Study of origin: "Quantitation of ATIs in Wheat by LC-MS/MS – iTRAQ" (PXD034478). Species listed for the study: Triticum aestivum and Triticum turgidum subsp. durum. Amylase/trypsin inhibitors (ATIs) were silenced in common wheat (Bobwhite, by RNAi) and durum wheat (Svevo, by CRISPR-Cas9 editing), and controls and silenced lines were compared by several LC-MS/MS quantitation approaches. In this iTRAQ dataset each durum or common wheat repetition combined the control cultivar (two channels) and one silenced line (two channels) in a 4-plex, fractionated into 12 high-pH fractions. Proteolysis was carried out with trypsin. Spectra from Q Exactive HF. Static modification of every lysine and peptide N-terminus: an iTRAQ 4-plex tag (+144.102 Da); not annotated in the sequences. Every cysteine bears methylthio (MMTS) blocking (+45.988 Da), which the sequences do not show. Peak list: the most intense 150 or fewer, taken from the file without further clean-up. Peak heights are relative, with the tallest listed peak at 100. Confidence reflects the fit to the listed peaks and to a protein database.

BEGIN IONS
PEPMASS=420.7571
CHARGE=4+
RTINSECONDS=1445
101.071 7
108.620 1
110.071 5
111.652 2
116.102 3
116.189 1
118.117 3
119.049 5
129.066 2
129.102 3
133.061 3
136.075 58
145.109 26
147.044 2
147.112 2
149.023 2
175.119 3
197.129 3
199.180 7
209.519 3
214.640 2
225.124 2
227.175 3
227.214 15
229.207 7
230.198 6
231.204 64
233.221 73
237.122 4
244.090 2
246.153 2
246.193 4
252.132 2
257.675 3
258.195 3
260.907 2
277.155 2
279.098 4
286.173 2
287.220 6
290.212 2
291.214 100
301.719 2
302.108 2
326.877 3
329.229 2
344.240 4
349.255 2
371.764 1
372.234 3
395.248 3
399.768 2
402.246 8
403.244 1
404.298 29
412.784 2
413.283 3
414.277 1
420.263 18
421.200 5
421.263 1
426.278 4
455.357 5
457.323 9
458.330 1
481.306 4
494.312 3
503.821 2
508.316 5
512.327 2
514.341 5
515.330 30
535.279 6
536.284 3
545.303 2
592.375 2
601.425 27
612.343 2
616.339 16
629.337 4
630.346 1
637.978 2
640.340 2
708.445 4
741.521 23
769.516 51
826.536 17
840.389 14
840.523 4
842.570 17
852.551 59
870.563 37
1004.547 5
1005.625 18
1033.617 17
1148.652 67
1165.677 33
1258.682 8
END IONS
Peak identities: 291.214 [y1]; 404.298 [y2]; 258.195 [b1]; 329.229 [b2]; 601.425 [b3]; 769.516 [b5]; 870.563 [b6]; 1033.617 [b7]; 1148.652 [b8]; 515.330 [y3-17]; 852.551 [b6-18]; 508.316 [b7-18^2]; 230.198 [a1]; 741.521 [a5]; 842.570 [a6]; 1005.625 [a7]; 244.090 [internal DQ]; 279.098 [internal YD]; 344.240 [internal AK]; 512.327 [internal AKPA]; 101.071 [immonium Q]; 136.075 [immonium Y]; 145.109 [whole tag]; 116.102 [reporter ion]
Candidate: LAKPATYDQIK
Assignment confidence: 0.99
Lower-ranked matches: none found
Formula: C69[13C]9H130N17[15N]3O20; Precursor error: +0.6 ppm; Matched intensity: 57%; Cleavages seen: 9 of 10; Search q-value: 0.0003; Observed mass: 1678.999 Da; Residues whose order the peaks leave open: P4-A5